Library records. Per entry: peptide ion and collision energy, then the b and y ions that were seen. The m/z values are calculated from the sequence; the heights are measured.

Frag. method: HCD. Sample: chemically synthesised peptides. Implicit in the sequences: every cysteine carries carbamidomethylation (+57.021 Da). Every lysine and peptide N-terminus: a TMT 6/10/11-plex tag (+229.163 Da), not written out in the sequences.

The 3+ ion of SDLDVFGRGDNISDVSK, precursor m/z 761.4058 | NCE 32
317.202	1	b1
376.276	4	y1
432.229	8	b2
463.308	5	y2
560.303	3	b8^2
562.376	11	y3
646.328	16	b10^2
660.340	13	b4
677.403	2	y4
703.349	2	b11^2
759.409	3	b5
759.891	1	b12^2
762.404	100	y12^2
764.435	6	y5
803.407	2	b13^2
811.939	15	y13^2
860.921	12	b14^2
869.452	1	y14^2
877.519	1	y6
906.477	2	b6
910.455	1	b15^2
925.994	5	y15^2
963.498	2	b7
983.508	1	y16^2
991.562	4	y7

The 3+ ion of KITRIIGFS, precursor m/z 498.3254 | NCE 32
106.050	100	y1
253.118	71	y2
294.218	77	b1^2
310.140	9	y3
350.760	43	b2^2
401.284	17	b3^2
423.224	6	y4
479.334	37	b4^2
535.876	11	b5^2
592.418	20	b6^2
620.929	66	b7^2
692.409	6	y6
694.463	40	b8^2
906.541	23	y8

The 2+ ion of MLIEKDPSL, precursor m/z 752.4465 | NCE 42
219.134	4	y2
316.187	6	y3
361.211	86	b1
474.295	74	b2
537.343	7	b5^2
587.379	37	b3
594.857	100	b6^2
686.899	3	b8^2
716.421	33	b4
788.472	9	y5
917.514	13	y6
1030.598	18	y7
1143.682	4	y8
1188.706	2	b6

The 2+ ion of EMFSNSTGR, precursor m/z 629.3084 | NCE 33
175.119	100	y1
232.140	22	y2
333.188	12	y3
359.213	78	b1
450.206	22	y8^2
490.253	48	b2
621.295	90	y6
637.322	48	b3
724.354	33	b4
768.363	43	y7
838.397	37	b5
899.404	74	y8
925.429	37	b6
1026.476	22	b7
1083.498	17	b8

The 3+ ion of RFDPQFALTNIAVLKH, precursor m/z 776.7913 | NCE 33
156.077	100	y1
313.713	2	y3^2
324.687	50	b3^2
363.247	7	y4^2
386.271	6	b1
398.766	9	y5^2
437.243	6	b5^2
510.777	9	b6^2
512.329	4	y7^2
513.335	28	y2
546.295	31	b7^2
562.853	4	y8^2
602.837	30	b8^2
626.419	31	y3
648.367	54	b3
653.361	28	b9^2
710.383	61	b10^2
725.487	26	y4
766.925	30	b11^2
796.524	43	y5
802.443	48	b12^2
841.004	6	y13^2
851.978	15	b13^2
898.517	4	y14^2
908.520	9	b14^2
1020.546	4	b6
1023.651	9	y7
1091.583	6	b7
1124.699	9	y8
1204.668	9	b8
1305.715	6	b9
1419.758	6	b10

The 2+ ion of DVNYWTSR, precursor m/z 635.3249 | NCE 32
175.119	59	y1
262.151	11	y2
345.197	60	b1
363.199	10	y3
444.266	18	b2
549.278	12	y4
558.308	52	b3
712.341	13	y5
721.372	100	b4
826.384	26	y6
907.451	47	b5
925.453	67	y7
1008.499	25	b6
1095.531	22	b7